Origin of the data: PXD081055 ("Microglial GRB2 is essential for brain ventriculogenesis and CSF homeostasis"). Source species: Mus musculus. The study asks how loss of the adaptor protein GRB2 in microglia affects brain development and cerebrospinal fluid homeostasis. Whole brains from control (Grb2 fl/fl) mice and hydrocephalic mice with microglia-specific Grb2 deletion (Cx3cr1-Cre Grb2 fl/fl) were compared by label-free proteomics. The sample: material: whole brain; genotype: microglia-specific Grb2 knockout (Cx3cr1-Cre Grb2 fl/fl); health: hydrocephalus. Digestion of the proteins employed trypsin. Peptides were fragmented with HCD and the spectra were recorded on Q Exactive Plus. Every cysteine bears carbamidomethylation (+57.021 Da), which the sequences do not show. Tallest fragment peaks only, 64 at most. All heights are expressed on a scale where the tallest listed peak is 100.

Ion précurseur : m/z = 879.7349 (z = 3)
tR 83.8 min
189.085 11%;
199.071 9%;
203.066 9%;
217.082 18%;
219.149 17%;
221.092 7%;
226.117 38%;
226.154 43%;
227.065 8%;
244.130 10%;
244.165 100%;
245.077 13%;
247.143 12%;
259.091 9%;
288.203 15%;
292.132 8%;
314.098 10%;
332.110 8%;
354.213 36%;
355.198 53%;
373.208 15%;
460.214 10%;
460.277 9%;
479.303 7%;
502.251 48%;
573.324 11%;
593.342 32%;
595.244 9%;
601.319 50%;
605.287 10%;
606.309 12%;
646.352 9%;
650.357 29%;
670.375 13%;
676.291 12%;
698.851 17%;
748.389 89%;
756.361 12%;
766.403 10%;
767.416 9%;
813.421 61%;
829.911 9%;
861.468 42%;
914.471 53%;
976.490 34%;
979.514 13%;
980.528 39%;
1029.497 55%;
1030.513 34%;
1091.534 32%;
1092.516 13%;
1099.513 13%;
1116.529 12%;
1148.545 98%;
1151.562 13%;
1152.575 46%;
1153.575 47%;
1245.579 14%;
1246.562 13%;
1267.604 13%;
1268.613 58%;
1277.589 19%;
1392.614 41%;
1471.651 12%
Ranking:
1) KPQPAAGYTDSEDEGDDLFVEEPK (99%)
Mods: none | Calculated monoisotopic mass: 2636.1766 Da | Precursor mass error: +2.4 ppm | Matched intensity: 70% | Bonds covered: 19 of 23 | From protein: Transport and Golgi organization protein 1 homolog (Mia3, Q8BI84) | Organism: Mus musculus | Measured neutral mass: 2636.183 Da
Annotated peaks: y2+ at 244.165, y3+ at 373.208, y4+ at 502.251, y5+ at 601.319, y6+ at 748.389, y7+ at 861.468, y8+ at 976.490, y9+ at 1091.534, y10+ at 1148.545, y11+ at 1277.589, y12+ at 1392.614, b2+ at 226.154, b3+ at 354.213, b6+ at 593.342, b7+ at 650.357, b8+ at 813.421, b9+ at 914.471, b10+ at 1029.497, b11+ at 1116.529, b12+ at 1245.579, y3-H2O+ at 355.198, b11-NH3+ at 1099.513, internal-TD-CO at 189.085, internal-TD-H2O at 199.071, internal-DS at 203.066, internal-TD at 217.082, internal-FV-CO at 219.149, internal-GY at 221.092, internal-PQ at 226.117, internal-ED-H2O at 227.065, internal-ED at 245.077, internal-FV at 247.143, internal-EE at 259.091, internal-DSE-H2O at 314.098, internal-DSE at 332.110